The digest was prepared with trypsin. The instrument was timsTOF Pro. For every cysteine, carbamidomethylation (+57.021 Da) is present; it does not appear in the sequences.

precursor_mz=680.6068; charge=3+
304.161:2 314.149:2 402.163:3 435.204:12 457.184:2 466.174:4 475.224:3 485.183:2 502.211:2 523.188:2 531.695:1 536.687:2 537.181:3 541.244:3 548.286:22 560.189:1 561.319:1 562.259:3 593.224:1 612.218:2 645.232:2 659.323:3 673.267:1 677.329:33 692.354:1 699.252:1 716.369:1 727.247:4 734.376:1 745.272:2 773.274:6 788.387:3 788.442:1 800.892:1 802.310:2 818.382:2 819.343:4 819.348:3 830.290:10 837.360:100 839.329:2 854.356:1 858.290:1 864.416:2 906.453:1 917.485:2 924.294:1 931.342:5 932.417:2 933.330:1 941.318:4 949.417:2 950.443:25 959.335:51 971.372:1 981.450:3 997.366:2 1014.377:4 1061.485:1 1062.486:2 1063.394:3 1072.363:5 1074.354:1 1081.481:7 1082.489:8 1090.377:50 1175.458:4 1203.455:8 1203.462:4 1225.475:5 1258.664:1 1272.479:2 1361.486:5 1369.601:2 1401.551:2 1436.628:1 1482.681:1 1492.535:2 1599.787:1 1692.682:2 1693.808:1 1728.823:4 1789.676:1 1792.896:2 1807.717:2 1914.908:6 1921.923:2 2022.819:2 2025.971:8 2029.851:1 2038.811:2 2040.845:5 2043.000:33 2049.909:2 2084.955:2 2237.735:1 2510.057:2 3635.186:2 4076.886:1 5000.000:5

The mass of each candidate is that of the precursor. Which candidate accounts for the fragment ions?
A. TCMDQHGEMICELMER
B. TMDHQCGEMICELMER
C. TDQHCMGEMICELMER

Choice B (TMDHQCGEMICELMER).

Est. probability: 99%
Fragment ions:
304.161,y(2)+
435.204,y(3)+
548.286,y(4)+
677.329,y(5)+
837.360,y(6)+
950.443,y(7)+
1081.481,y(8)+
541.244,y(8)++
1692.682,y(13)+
1807.717,y(14)+
485.183,b(4)+
773.274,b(6)+
830.290,b(7)+
959.335,b(8)+
1090.377,b(9)+
1203.462,b(10)+
1492.535,b(12)+
659.323,y(5)-H2O+
819.348,y(6)-H2O+
941.318,b(8)-H2O+
1072.363,b(9)-H2O+
536.687,b(9)-H2O++
537.181,b(9)-NH3++
593.224,b(10)-H2O++
457.184,a(4)+
745.272,a(6)+
931.342,a(8)+
1175.458,a(10)+
1082.489,y(8)+ isotope